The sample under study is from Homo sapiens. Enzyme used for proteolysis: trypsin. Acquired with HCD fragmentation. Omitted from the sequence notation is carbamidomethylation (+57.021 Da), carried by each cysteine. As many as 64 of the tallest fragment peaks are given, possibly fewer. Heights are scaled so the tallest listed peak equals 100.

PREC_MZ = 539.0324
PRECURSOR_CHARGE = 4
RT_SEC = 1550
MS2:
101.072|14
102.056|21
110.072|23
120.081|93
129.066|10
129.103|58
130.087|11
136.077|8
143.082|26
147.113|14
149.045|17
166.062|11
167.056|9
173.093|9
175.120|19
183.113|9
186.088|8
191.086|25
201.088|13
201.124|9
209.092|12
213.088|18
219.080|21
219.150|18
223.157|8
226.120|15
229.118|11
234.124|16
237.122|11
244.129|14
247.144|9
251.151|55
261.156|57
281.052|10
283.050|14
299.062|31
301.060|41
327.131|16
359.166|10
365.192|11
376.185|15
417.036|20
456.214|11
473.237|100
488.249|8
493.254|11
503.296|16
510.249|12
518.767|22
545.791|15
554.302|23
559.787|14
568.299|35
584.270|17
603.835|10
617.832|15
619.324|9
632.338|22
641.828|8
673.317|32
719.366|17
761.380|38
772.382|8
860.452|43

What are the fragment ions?
immonium Q: 101.072
immonium E: 102.056
immonium H: 110.072
immonium F: 120.081
y1-H2O+: 129.103
y1-NH3+: 130.087
y1+: 147.113
int. AE-CO: 173.093
int. GQ: 186.088
int. AE: 201.088
int. EV-CO: 201.124
int. PD: 213.088
int. VF-CO: 219.150
a2+: 223.157
int. EV: 229.118
y4++: 237.122
y2-NH3+: 244.129
int. VF: 247.144
b2+: 251.151
y2+: 261.156
int. PDN: 327.131
b3+: 365.192
y3+: 376.185
y4-NH3+: 456.214
y4+: 473.237
b4+: 493.254
b9-NH3++: 510.249
b9++: 518.767
b10-NH3++: 559.787
b10++: 568.299
y5-H2O+: 584.270
b11++: 617.832
y6+: 673.317
y7+: 772.382

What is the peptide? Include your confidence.
LHNQKTGQEVVFVAEPDNK
Estimated confidence: 99%